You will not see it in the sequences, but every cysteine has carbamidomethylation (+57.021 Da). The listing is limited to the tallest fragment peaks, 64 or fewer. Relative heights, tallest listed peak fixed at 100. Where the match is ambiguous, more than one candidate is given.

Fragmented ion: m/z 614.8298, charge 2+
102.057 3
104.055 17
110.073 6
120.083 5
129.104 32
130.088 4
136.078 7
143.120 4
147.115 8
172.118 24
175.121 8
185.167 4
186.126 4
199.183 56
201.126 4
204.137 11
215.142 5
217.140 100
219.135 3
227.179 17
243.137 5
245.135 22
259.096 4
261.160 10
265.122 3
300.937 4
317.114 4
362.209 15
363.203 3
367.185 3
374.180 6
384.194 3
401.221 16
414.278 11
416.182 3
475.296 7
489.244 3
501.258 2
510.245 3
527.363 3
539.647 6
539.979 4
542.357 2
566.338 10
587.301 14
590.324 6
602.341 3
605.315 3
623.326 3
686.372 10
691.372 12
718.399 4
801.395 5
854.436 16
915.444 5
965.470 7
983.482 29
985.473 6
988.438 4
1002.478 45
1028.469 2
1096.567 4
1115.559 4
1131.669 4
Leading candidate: IISNDVWPER 99%
PTMs: none | Formula: C55H85N15O17 | Monoisotopic mass: 1227.6248 Da | Explained intensity: 29% | Backbone bonds with an ion: 8 of 9 | Measured neutral mass: 1227.645 Da | Order not shown by the fragments: P8-E9
Fragment ions:
102.057	immonium E
175.121	y1
199.183	a2
227.179	b2
317.114	int SND
384.194	y3-17
401.221	y3
416.182	int SNDV
587.301	y4
686.372	y5
801.395	y6
915.444	y7
1002.478	y8
1115.559	y9
Likely also present: MIEYTDLTGGK (2+, m/z 614.31): y1 147.115, y2 204.137, b2 245.135, y3 261.160, y4 362.209, b3 374.180, y5 475.296, y6 590.324, y7 691.372, y8 854.436, y9 983.482, y10 1096.567

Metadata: The protease here was trypsin. Fragmentation by HCD; spectra measured on Q Exactive HF-X.